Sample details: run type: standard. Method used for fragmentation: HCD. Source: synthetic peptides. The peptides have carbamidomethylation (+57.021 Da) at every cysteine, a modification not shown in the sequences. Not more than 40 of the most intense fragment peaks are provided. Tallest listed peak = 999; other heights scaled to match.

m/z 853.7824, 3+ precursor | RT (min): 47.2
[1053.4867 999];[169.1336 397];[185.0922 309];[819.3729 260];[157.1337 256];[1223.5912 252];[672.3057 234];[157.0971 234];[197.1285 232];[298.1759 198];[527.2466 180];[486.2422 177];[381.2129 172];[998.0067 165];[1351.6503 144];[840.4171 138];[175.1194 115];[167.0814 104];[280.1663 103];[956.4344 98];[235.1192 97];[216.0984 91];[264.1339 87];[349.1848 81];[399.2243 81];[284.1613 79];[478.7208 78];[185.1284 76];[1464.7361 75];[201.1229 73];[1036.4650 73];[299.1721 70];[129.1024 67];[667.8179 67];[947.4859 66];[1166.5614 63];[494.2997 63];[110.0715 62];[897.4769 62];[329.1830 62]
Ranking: {"ALPSPVTTLSQLQGLPHFGEHSSR": "high"}
Calculated mass: 2558.3241 Da
Error: +0.5 ppm
Explained intensity: 96%
Bonds covered: 15 of 23
Observed mass: 2558.325 Da
Residues whose order the peaks leave open: A1-L2, P3-V6, T8-L9, S10-Q11, G19-E20
Peak labels:
  110.0715 immonium H
  157.0971 PS-CO internal
  157.1337 a2+
  167.0814 PS-H2O internal
  169.1336 PV-CO internal
  175.1194 y1+
  185.0922 PS internal
  185.1284 b2+
  197.1285 PV internal
  201.1229 VT internal
  216.0984 SQ internal
  235.1192 PH internal
  280.1663 LPS-H2O internal
  284.1613 SPV internal
  298.1759 LPS internal
  299.1721 LQG internal
  329.1830 LSQ internal
  349.1848 y3+
  381.2129 PSPV internal
  399.2243 PVTT internal
  478.7208 y8++
  486.2422 y4+
  527.2466 y9++
  667.8179 y12-NH3++
  672.3057 y6+
  819.3729 y7+
  840.4171 y15++
  947.4859 y17++
  956.4344 y8+
  998.0067 y18++
  1036.4650 y9-NH3+
  1053.4867 y9+
  1166.5614 y10+
  1223.5912 y11+
  1351.6503 y12+
  1464.7361 y13+